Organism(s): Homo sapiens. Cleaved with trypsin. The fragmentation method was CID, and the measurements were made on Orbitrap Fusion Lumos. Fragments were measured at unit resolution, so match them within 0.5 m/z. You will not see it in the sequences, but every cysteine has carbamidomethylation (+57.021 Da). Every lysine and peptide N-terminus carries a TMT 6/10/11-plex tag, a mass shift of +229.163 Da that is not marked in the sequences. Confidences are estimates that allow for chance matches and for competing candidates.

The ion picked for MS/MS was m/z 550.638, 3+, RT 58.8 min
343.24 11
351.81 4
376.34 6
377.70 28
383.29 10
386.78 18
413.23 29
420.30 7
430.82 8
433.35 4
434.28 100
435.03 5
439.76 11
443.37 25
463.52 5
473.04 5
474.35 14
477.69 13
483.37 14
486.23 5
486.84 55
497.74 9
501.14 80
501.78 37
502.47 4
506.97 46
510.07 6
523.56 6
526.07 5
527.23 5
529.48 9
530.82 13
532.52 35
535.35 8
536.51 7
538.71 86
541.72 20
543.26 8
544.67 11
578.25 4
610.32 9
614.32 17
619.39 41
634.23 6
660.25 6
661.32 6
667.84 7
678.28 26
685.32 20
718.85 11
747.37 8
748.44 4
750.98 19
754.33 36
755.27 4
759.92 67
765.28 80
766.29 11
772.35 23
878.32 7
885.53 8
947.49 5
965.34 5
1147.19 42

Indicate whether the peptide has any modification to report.
No modification to report.

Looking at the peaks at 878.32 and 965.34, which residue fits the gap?
The match is serine (S): gap 87.02, residue mass 87.03.

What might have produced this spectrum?
ALEAASLSQHPPSL (prob. 99%)

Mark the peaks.
b5++ at 343.24 | y7++ at 383.29 | b6++ at 386.78 | y4 at 413.23 | b7-H2O++ at 434.28 | y8++ at 439.76 | b7++ at 443.37 | y9-H2O++ at 474.35 | b8-H2O++ at 477.69 | y9++ at 483.37 | b8++ at 486.84 | b9-H2O++ at 541.72 | b3 at 543.26 | p-H2O+++ at 544.67 | b4 at 614.32 | b10++ at 619.39 | y6-H2O at 660.25 | y6-NH3 at 661.32 | b11++ at 667.84 | y6 at 678.28 | b5 at 685.32 | b13-H2O++ at 750.98 | b6-H2O at 754.33 | b6-H2O iso1 at 755.27 | b13++ at 759.92 | y7 at 765.28 | y7 iso1 at 766.29 | b6 at 772.35 | y8 at 878.32 | b7 at 885.53 | y9 at 965.34